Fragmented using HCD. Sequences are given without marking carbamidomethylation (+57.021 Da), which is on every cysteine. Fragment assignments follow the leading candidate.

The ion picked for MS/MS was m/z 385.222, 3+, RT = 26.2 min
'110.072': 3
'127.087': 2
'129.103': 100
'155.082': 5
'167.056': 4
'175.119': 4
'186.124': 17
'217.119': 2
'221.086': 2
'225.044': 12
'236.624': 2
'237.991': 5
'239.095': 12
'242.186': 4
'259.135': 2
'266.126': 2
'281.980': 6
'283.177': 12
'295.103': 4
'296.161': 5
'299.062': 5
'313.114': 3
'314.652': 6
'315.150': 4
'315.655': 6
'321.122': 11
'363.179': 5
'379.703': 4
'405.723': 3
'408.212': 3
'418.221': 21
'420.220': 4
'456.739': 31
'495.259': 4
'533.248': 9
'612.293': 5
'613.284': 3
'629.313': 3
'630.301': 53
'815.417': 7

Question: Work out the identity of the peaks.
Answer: y1 at 175.12, b2 at 242.19, int. KPG at 283.18, y5(2+) at 315.66, y6(2+) at 379.70, y7(2+) at 408.21, y3 at 418.22, y8(2+) at 456.74, int. PGKPN[+0.9840] at 495.26, y4 at 533.25, y5 at 630.30, y7 at 815.42

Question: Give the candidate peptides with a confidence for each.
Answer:
1) LKPGKPN[+0.9840]GWR (secure, 99%)

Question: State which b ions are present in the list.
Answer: b2.

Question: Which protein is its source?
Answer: ADP-ribosylhydrolase ARH1 (ADPRH, P54922), residues 110 to 119.

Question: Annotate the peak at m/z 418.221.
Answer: Ion: y3. m/z: 418.221. Corresponds to the last 3 residues (GWR), charge 1+.

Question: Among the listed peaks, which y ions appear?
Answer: y1, y3, y4, y5, y6, y7 and y8.